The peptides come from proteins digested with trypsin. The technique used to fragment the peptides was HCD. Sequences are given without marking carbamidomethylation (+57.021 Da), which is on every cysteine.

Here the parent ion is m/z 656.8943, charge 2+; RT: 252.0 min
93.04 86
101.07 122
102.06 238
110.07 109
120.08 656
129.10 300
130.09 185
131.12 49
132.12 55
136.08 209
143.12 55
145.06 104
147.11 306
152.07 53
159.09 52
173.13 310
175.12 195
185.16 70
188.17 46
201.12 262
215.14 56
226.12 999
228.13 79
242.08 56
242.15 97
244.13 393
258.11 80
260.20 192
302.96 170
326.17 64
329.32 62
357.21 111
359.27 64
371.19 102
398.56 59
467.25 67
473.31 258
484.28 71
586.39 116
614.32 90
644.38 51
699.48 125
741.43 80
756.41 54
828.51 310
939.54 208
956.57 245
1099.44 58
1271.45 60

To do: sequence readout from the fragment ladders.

For precursor m/z 656.8943 and charge 2+: neutral mass 1311.774 Da.

y series, read from the C-terminus, beginning at water plus a proton (19.018):
y1 147.11: +128.09 = K
y2 260.20: +113.09 = L/I
y3 359.27: +99.07 = V
y4 473.31: +114.04 = N
y5 586.39: +113.08 = L/I
y6 699.48: +113.09 = L/I
y7 828.51: +129.03 = E
y8 956.57: +128.06 = Q
Step from the final y ion to the whole peptide (MH+): 356.21 = a gap that this step does not resolve

From a start of one proton (1.007), the b ions read from the N-terminal end:
b 145.06: +144.05 = possibly G + S (order not shown)
b 244.13: +99.07 = V
b 357.21: +113.08 = L/I
b 614.32: +257.11 = possibly A + W, or E + Q (order not shown)

The steps fix [144.05]VLQELLNVLK, where a mass stands for residues that they leave open. Read L as L or I.

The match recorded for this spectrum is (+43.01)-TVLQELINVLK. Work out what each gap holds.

144.05 Da is (+43.01)-T, whose residues add up to 144.053.
Its calculated mass is 1311.776 Da, and the precursor gives 1311.774.

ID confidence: high
Peak identities: 147.11: y_1; 260.20: y_2; 359.27: y_3; 473.31: y_4; 586.39: y_5; 699.48: y_6; 828.51: y_7; 956.57: y_8; 145.06: b_1; 244.13: b_2; 357.21: b_3; 614.32: b_5; 129.10: y_1-H2O; 130.09: y_1-NH3; 939.54: y_8-NH3; 226.12: b_2-H2O; 228.13: int. IN; 242.15: int. LQ; 258.11: int. QE; 371.19: int. LQE; 484.28: int. LQEL; 101.07: Imm-Q; 102.06: Imm-E